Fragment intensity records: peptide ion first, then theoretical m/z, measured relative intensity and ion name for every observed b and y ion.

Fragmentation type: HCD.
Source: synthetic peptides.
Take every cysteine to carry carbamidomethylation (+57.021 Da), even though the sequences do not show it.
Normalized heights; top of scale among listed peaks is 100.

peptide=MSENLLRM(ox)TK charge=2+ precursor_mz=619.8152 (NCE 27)
147.1128 37 y_1
219.0798 40 b_2
248.1605 26 y_2
348.1224 12 b_3
395.1959 12 y_3
446.2577 49 y_7^2
462.1653 9 b_4
510.7790 84 y_8^2
546.7625 14 b_9^2
551.2970 37 y_4
554.2950 100 y_9^2
575.2494 21 b_5
664.3810 58 y_5
777.4651 21 y_6
844.4346 23 b_7
891.5081 26 y_7
991.4700 16 b_8
1020.5507 26 y_8
1092.5176 33 b_9
1107.5826 33 y_9

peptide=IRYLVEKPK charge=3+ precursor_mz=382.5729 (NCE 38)
147.1128 19 y_1
244.1656 100 y_2
270.1924 63 b_2
372.2605 8 y_3
433.2558 47 b_3
501.3031 10 y_4
546.3398 32 b_4
600.3715 5 y_5
645.4083 4 b_5
774.4509 2 b_6

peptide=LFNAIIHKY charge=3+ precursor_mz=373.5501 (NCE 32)
182.0812 13 y_1
224.1212 4 y_3^2
261.1598 16 b_2
280.6632 5 y_4^2
310.1761 100 y_2
337.2052 4 y_5^2
372.7238 6 y_6^2
375.2027 19 b_3
429.7452 4 y_7^2
446.2398 11 b_4
447.2350 93 y_3
503.2794 1 y_8^2
560.3191 33 y_4
673.4032 15 y_5
744.4403 16 y_6
858.4832 8 y_7

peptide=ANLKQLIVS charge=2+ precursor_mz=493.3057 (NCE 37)
106.0499 18 y_1
186.0873 32 b_2
205.1183 46 y_2
278.1661 3 b_5^2
299.1714 18 b_3
427.2664 19 b_4
555.3250 42 b_5
668.4090 100 b_6
781.4930 33 b_7

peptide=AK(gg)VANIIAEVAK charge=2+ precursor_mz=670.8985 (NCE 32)
147.1128 36 y_1
218.1499 16 y_2
314.1823 35 b_2
317.2183 17 y_3
413.2507 39 b_3
446.2609 13 y_4
484.2878 13 b_4
517.2980 38 y_5
598.3307 7 b_5
630.3821 61 y_6
635.3799 9 y_11^2
711.4148 16 b_6
743.4662 29 y_7
857.5091 26 y_8
928.5462 88 y_9
1024.5786 8 b_9
1027.6146 100 y_10
1123.6470 6 b_10

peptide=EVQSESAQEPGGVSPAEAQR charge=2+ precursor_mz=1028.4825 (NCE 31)
175.1190 3 y_1
229.1183 1 b_2
303.1775 2 y_2
357.1768 6 b_3
374.2146 7 y_3
444.2089 3 b_4
503.2572 1 y_4
534.7753 1 y_11^2
573.2515 1 b_5
574.2944 1 y_5
660.2835 2 b_6
671.3471 16 y_6
731.3206 2 b_7
758.3792 18 y_7
857.4476 3 y_8
859.3792 2 b_8
914.4690 4 y_9
971.4905 4 y_10
988.4218 3 b_9
1068.5432 100 y_11
1197.5858 20 y_12
1325.6444 13 y_13
1396.6815 9 y_14
1483.7135 14 y_15
1612.7561 2 y_16
1699.7882 5 y_17

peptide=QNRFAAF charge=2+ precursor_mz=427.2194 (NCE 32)
166.0863 100 y_1
237.1234 17 y_2
273.6428 5 b_4^2
309.1613 7 b_5^2
344.6799 14 b_6^2
399.2099 15 b_3
546.2783 13 b_4
611.3300 9 y_5
617.3154 32 b_5
688.3525 27 b_6
725.3729 11 y_6

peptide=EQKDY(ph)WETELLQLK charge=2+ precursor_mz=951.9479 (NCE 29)
147.1128 18 y_1
258.1085 14 b_2
260.1969 92 y_2
388.2554 74 y_3
501.3395 55 y_4
614.4236 20 y_5
645.2397 35 b_9^2
743.4662 16 y_6
823.3973 100 y_12^2
844.5139 49 y_7
878.8951 61 b_13^2
973.5565 47 y_8
1159.6357 48 y_9
1402.6654 22 y_10
1517.6924 63 y_11

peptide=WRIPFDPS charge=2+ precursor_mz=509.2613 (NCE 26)
203.1026 80 y_2
318.1296 7 y_3
343.1877 4 b_2
408.2136 5 b_6^2
416.2216 5 y_7^2
456.2718 7 b_3
456.7400 5 b_7^2
562.2507 3 y_5
675.3348 2 y_6
700.3929 16 b_5
815.4199 100 b_6
831.4359 3 y_7